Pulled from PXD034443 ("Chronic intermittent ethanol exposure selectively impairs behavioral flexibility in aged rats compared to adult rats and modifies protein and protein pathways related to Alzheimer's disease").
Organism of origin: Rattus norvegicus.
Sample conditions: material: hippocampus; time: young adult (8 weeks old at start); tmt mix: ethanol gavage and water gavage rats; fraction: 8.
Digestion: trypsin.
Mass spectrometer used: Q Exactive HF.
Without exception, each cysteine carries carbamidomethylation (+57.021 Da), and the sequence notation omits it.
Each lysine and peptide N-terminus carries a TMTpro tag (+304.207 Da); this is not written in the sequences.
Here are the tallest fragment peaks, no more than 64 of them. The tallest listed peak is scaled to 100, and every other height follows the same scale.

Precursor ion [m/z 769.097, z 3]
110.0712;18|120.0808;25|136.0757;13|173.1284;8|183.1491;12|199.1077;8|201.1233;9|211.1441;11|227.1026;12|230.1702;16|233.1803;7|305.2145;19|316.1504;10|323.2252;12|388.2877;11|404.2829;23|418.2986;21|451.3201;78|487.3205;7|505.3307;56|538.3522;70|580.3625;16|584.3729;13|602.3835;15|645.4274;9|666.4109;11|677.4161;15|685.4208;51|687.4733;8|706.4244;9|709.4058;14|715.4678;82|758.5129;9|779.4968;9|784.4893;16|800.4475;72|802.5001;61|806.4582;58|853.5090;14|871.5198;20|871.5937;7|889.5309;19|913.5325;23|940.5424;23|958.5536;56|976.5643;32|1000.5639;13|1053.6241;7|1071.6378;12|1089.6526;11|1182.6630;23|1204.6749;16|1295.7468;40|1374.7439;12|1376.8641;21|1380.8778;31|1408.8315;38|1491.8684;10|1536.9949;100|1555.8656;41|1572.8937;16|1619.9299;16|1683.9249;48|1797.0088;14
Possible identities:
  VTPLSSSLDTSLDFSK (99%)
Modified residues: only the fixed ones
Monoisotopic mass: 2304.2710 Da
Matched intensity: 55%
Bond coverage: 15 of 15
Protein match: Similar to UV radiation resistance associated, isoform CRA_d (Uvrag, A6I6F4)
Residues: 543-558
Order taken from the database: none
Peak identities:
120.08,F immonium
173.13,internal LS-CO
183.15,internal PL-CO
199.11,internal TP
201.12,internal LS
211.14,internal PL
305.21,tag ion
316.15,internal SLD
404.28,b1
451.32,y1
487.32,b2-H2O
505.33,b2
538.35,y2
584.37,b3-H2O
602.38,b3
685.42,y3
687.47,a4
715.47,b4
784.49,b5-H2O
800.45,y4
802.50,b5
871.52,b6-H2O
889.53,b6
913.53,y5
958.55,b7-H2O
976.56,b7
1000.56,y6
1071.64,b8-H2O
1089.65,b8
1204.67,b9
1374.74,b11-H2O